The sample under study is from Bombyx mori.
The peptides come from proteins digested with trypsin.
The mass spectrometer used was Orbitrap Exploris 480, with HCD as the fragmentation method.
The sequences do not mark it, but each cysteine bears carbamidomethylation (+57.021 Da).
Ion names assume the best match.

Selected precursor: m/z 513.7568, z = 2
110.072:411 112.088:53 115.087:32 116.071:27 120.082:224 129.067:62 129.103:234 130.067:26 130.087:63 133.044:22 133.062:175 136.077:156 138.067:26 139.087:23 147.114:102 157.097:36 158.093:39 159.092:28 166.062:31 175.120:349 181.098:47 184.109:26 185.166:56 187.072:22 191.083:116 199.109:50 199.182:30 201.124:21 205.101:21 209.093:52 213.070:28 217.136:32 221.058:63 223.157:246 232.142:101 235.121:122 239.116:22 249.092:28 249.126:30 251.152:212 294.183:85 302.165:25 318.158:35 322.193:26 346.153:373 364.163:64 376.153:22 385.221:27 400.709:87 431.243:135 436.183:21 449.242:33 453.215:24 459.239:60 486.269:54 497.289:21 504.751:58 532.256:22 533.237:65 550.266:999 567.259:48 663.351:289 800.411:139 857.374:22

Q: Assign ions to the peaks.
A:
imm(H) 110.072
imm(R-NH3) 112.088
imm(Y) 136.077
y1-NH3 158.093
y1 175.120
a2 199.109
b2-H2O 209.093
internal HL-CO 223.157
internal PH 235.121
internal HL 251.152
b3-H2O 346.153
b3 364.163
internal PYD 376.153
y6 2+ 400.709
y3-NH3 436.183
y3 453.215
b4-H2O 459.239
parent-H2O 2+ 504.751
y4-H2O 532.256
y4-NH3 533.237
y4 550.266
y5 663.351
y6 800.411

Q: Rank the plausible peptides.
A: EPHLPYDR [near certain]